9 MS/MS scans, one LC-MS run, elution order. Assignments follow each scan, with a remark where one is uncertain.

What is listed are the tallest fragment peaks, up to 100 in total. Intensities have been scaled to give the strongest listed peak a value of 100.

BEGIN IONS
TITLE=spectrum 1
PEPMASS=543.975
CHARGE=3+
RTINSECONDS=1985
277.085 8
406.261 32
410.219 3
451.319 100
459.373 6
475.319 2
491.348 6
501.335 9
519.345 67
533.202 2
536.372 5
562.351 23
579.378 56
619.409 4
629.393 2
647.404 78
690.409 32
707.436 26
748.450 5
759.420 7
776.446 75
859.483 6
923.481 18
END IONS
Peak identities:
- 451.319: y1 +K[TMTpro]
- 579.378: y2 +Q
- 707.436: y3 +Q
- 406.261: b1 +[TMTpro]-T
- 519.345: b2 +I
- 647.404: b3 +Q
- 776.446: b4 +E
- 923.481: b5 +M[Oxidation]
- 562.351: y2-NH3
- 690.409: y3-NH3
- 501.335: b2-H2O
- 629.393: b3-H2O
- 759.420: b4-NH3
- 859.483: b5-CH4SO
- 491.348: a2
- 619.409: a3
- 748.450: a4
- 277.085: EM[Oxidation] internal
- 533.202: QEM[Oxidation]Q internal
Assignment: [TMTpro]-TIQEM[Oxidation]QQK[TMTpro], probability 0.99
Formula: C57[13C]14H122N14[15N]4O22S; Intensity explained: 97%; Protein: Alpha-actinin-4 (ACTN4, O43707); Residues whose order the peaks leave open: none

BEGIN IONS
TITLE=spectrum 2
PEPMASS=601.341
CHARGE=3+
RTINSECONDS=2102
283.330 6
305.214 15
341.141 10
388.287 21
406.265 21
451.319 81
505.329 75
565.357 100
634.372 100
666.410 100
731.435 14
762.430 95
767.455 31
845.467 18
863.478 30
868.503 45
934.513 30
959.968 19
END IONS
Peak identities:
- 451.319: y1 +K[TMTpro]
- 565.357: y2 +N
- 666.410: y3 +T
- 767.455: y4 +T
- 868.503: y5 +T
- 406.265: b1 +[TMTpro]-T
- 505.329: b2 +V
- 634.372: b3 +E
- 762.430: b4 +Q
- 863.478: b5 +T
- 934.513: b6 +A
- 845.467: b5-H2O
- 305.214: tag ion
Assignment: [TMTpro]-TVEQTATTTNK[TMTpro], probability 0.99
Formula: C64[13C]14H134N16[15N]4O27; Intensity explained: 91%; Protein: U2 small nuclear ribonucleoprotein B'' (SNRPB2, P08579); Residues whose order the peaks leave open: none

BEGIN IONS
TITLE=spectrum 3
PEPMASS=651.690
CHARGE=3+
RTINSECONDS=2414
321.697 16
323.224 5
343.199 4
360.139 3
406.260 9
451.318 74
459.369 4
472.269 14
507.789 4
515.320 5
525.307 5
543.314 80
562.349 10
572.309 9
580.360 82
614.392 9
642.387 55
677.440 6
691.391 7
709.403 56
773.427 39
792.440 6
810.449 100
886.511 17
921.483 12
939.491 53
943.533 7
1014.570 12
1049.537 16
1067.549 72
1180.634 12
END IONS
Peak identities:
- 451.318: y1 +K[TMTpro]
- 580.360: y2 +E
- 709.403: y3 +E
- 810.449: y4 +T
- 939.491: y5 +E
- 1067.549: y7 +GA
- 1180.634: y8 +L
- 406.260: b1 +[TMTpro]-T
- 543.314: b2 +H
- 642.387: b3 +V
- 321.697: b3^2+
- 773.427: b4 +M
- 886.511: b5 +L
- 943.533: b6 +G
- 472.269: b6^2+
- 1014.570: b7 +A
- 507.789: b7^2+
- 572.309: b8^2+ +E
- 562.349: y2-H2O
- 691.391: y3-H2O
- 792.440: y4-H2O
- 921.483: y5-H2O
- 1049.537: y7-H2O
- 525.307: b2-H2O
- 515.320: a2
- 614.392: a3
- 360.139: ETE internal
Assignment: [TMTpro]-THVMLGAETEEK[TMTpro], probability 0.99
Formula: C72[13C]14H143N17[15N]4O27S; Intensity explained: 98%; Residues whose order the peaks leave open: none

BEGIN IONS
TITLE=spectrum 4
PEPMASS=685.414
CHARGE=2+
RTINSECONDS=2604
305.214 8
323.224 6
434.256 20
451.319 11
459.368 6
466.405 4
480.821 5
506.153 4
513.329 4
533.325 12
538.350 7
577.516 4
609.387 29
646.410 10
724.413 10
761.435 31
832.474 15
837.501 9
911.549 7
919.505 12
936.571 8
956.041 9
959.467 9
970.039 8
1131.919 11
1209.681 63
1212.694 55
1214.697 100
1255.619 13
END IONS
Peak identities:
- 451.319: y1 +K[TMTpro]
- 538.350: y2 +S
- 609.387: y3 +A
- 724.413: y4 +D
- 837.501: y5 +L
- 936.571: y6 +V
- 434.256: b1 +[TMTpro]-E
- 533.325: b2 +V
- 646.410: b3 +L
- 761.435: b4 +D
- 832.474: b5 +A
- 919.505: b6 +S
- 305.214: tag ion
Assignment: [TMTpro]-EVLDASK[TMTpro], probability 0.99
Formula: C48[13C]14H106N10[15N]4O19; Intensity explained: 37%; Protein: Signal transducer and activator of transcription 2 (STAT2, P52630); Residues whose order the peaks leave open: none

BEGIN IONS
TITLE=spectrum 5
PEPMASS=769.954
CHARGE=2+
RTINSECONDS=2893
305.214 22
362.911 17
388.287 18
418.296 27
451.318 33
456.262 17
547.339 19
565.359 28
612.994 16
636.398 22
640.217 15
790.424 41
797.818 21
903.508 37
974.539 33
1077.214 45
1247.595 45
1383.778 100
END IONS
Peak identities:
- 451.318: y1 +K[TMTpro]
- 565.359: y2 +N
- 636.398: y3 +A
- 418.296: b1 +[TMTpro]-L
- 547.339: b2 +E
- 790.424: b4 +NE
- 903.508: b5 +I
- 974.539: b6 +A
- 305.214: tag ion
Assignment: [TMTpro]-LENEIANK[TMTpro], probability 0.65; alternatively [TMTpro]-LENELANK[TMTpro], probability 0.30
The I/L forms fit the peaks equally well.

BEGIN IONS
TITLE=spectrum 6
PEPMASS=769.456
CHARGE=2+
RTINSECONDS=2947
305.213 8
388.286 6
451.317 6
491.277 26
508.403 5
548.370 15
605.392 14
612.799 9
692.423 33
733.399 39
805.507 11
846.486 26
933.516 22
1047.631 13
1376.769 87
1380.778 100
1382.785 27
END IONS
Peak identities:
- 451.317: y1 +K[TMTpro]
- 548.370: y2 +P
- 605.392: y3 +G
- 692.423: y4 +S
- 805.507: y5 +I
- 1047.631: y7 +IE
- 491.277: b2 +[TMTpro]-AD
- 733.399: b4 +IE
- 846.486: b5 +I
- 933.516: b6 +S
- 305.213: tag ion
Assignment: [TMTpro]-ADIEISGPK[TMTpro], probability 0.99
Formula: C56[13C]14H118N12[15N]4O21; Intensity explained: 48%; Protein: Neuroblast differentiation-associated protein AHNAK (AHNAK, Q09666); Residues whose order the peaks leave open: A1-D2, I3-E4

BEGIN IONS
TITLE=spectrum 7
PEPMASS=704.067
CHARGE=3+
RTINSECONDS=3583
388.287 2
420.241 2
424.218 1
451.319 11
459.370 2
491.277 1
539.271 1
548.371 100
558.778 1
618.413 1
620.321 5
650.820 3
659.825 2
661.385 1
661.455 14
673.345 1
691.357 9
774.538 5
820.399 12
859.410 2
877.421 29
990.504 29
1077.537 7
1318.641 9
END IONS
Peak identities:
- 451.319: y1 +K[TMTpro]
- 548.371: y2 +P
- 661.455: y3 +L
- 774.538: y4 +L
- 420.241: b1 +[TMTpro]-D
- 491.277: b2 +A
- 620.321: b3 +E
- 691.357: b4 +A
- 820.399: b5 +E
- 877.421: b6 +G
- 990.504: b7 +L
- 1077.537: b8 +S
- 673.345: b4-H2O
- 859.410: b6-H2O
- 1318.641: b11-H2O
Assignment: [TMTpro]-DAEAEGLSGTTLLPK[TMTpro], probability 0.99
Formula: C80[13C]14H158N18[15N]4O31; Intensity explained: 94%; Protein: Prenylated Rab acceptor protein 1 (RABAC1, Q9UI14); Residues whose order the peaks leave open: G9-T11

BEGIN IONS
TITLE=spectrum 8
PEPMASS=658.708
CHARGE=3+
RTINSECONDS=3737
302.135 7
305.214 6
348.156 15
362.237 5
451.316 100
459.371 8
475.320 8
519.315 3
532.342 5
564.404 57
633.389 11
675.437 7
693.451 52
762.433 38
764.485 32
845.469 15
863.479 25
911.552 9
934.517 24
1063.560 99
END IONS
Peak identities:
- 451.316: y1 +K[TMTpro]
- 564.404: y2 +L
- 693.451: y3 +E
- 764.485: y4 +A
- 911.552: y5 +F
- 362.237: b1 +[TMTpro]-G
- 475.320: b2 +L
- 532.342: b3 +G
- 633.389: b4 +T
- 762.433: b5 +E
- 863.479: b6 +T
- 934.517: b7 +A
- 1063.560: b8 +E
- 675.437: y3-H2O
- 845.469: b6-H2O
- 302.135: ETA internal
- 348.156: AEF internal
- 305.214: tag ion
Assignment: [TMTpro]-GLGTETAEFAELK[TMTpro], probability 0.99
Formula: C76[13C]14H146N16[15N]4O28; Intensity explained: 98%; Protein: CAP-Gly domain-containing linker protein 1 (CLIP1, P30622); Residues whose order the peaks leave open: none

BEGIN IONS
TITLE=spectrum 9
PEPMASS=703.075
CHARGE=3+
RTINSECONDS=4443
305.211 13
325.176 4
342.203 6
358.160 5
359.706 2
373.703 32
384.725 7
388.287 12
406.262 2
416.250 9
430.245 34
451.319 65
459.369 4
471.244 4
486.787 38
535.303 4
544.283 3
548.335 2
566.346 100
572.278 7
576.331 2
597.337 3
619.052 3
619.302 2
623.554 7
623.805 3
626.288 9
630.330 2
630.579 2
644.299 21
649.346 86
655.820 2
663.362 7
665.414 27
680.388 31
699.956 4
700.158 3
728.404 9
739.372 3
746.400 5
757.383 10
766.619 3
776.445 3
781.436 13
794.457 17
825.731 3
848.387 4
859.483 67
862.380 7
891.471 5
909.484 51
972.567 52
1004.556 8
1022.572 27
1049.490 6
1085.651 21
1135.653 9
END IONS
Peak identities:
- 451.319: y1 +K[TMTpro]
- 566.346: y2 +D
- 665.414: y3 +V
- 794.457: y4 +E
- 909.484: y5 +D
- 1022.572: y6 +I
- 1135.653: y7 +L
- 406.262: b1 +[TMTpro]-T
- 535.303: b2 +E
- 649.346: b3 +N
- 746.400: b4 +P
- 859.483: b5 +L
- 972.567: b6 +I
- 1085.651: b7 +L
- 548.335: y2-H2O
- 776.445: y4-H2O
- 891.471: y5-H2O
- 1004.556: y6-H2O
- 342.203: LID internal
- 358.160: IDE internal
- 471.244: LIDE internal
Assignment: [TMTpro]-TENPLILIDEVDK[TMTpro], probability 0.99
Formula: C82[13C]14H161N17[15N]4O30; Intensity explained: 64%; Protein: Lon protease homolog, mitochondrial (LONP1, P36776); Residues whose order the peaks leave open: none

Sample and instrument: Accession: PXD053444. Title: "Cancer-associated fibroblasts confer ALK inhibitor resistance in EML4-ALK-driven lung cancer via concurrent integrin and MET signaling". Species of origin: Homo sapiens. Recorded for this sample: run type: fraction series; extract: whole proteome (no phospho-enrichment); tmt channels: vehicle (DMSO) or ALK inhibitor (AL1), monoculture or coculture with fibroblasts, 4 replicates each; fraction: 12. Protease for the digest: trypsin. Analysis was carried out on Q Exactive.